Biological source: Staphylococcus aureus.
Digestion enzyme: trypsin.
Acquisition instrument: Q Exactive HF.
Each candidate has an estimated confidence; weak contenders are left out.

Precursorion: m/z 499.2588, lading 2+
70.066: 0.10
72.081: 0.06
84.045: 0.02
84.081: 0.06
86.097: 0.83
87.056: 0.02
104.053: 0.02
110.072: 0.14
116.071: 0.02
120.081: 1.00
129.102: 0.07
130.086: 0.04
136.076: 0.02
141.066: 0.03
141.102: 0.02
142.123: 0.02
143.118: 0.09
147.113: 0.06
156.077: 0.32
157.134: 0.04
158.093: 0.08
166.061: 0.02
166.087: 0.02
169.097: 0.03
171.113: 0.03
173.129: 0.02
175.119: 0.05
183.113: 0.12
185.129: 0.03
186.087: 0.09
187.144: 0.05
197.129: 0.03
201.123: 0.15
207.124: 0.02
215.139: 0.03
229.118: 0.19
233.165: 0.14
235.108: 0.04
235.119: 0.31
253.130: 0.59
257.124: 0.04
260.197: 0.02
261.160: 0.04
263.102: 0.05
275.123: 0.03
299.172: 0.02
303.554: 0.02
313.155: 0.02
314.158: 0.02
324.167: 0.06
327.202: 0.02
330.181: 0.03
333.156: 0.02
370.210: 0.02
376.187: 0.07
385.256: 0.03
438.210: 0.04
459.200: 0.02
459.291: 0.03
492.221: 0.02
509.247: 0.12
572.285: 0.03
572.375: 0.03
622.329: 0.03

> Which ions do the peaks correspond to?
{"156.08": "y1 +H", "253.13": "y2 +P", "324.17": "y3 +A", "438.21": "y4 +N", "509.25": "y5 +A", "622.33": "y6 +L", "229.12": "b2 +LD", "376.19": "b3 +F", "235.12": "y2-H2O", "492.22": "y5-NH3", "201.12": "a2", "141.10": "int. AP-CO", "157.13": "int. LA-CO", "158.09": "int. AN-CO", "169.10": "int. AP", "185.13": "int. LA", "186.09": "int. AN", "233.17": "int. FL-CO", "235.11": "int. DF-CO", "257.12": "int. ANA", "261.16": "int. FL", "263.10": "int. DF", "299.17": "int. LAN", "370.21": "int. LANA", "70.07": "immonium P", "86.10": "immonium L/I", "87.06": "immonium N", "110.07": "immonium H", "120.08": "immonium F"}

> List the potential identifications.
{"LDFLANAPH": "very strong, 99%"}

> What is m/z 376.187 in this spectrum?
At m/z 376.187 the ion is b3, which denotes the first 3 residues (LDF), charge 1+.